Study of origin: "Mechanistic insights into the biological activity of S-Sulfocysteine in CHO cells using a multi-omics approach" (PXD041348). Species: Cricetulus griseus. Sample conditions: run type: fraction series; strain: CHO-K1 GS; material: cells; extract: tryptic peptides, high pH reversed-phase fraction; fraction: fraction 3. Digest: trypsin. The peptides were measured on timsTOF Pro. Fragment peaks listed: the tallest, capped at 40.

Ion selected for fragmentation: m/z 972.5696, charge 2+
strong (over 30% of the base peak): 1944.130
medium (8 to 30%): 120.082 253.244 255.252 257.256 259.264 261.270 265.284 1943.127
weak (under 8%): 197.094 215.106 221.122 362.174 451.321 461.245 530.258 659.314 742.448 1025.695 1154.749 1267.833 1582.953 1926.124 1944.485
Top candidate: (ac)-ATFVSELEAAK(tmtpro)K(tmtpro)
Assignment confidence: confident, 99%
Molecular formula: C76[13C]14H148N16[15N]4O26
Cleavages seen: 7 of 11
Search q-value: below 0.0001
Precursor neutral mass: 1943.125 Da
Ion assignments:
451.321 y1+
1025.695 y4+
1154.749 y5+
1267.833 y6+
742.448 y8++
1582.953 y9+
215.106 b2+
362.174 b3+
461.245 b4+
197.094 b2-H2O+
530.258 b5-H2O+
659.314 b6-H2O+
120.082 imm F